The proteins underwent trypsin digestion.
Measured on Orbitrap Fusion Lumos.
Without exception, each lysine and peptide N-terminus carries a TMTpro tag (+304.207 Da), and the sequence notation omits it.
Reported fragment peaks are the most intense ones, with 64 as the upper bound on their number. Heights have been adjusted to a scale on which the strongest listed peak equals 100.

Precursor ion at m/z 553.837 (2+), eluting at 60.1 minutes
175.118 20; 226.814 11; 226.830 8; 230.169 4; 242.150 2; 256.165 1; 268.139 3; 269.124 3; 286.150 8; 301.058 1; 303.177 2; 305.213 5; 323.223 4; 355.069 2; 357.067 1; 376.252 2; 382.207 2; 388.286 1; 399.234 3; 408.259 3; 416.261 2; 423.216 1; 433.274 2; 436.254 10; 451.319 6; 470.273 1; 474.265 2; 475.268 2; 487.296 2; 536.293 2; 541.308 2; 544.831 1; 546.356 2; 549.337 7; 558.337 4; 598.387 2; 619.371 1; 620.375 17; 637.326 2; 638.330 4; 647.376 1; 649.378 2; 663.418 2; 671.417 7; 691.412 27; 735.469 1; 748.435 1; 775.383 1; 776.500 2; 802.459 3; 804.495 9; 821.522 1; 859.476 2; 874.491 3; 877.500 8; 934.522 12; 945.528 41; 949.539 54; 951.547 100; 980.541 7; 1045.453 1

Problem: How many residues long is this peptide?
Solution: Its length is 7 residues.

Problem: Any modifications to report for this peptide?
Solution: Nope.

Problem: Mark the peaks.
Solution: 691.412 [b4], 175.118 [y1], 620.375 [b3], 436.254 [b1], 804.495 [b5], 286.150 [y2-NH3], 549.337 [b2], 671.417 [y6], 305.213 [tag ion], 558.337 [y5], 399.234 [y3-NH3], 408.259 [a1], 487.296 [y4], 303.177 [y2], 776.500 [a5], 416.261 [y3], 663.418 [a4], 541.308 [y5-NH3], 256.165 [int(IAA)], 544.831 [p-H2O++], 470.273 [y4-NH3]

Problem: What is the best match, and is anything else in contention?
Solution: {"MIAALQR": "99%"}

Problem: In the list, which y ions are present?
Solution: y1, y2, y3, y4, y5 and y6.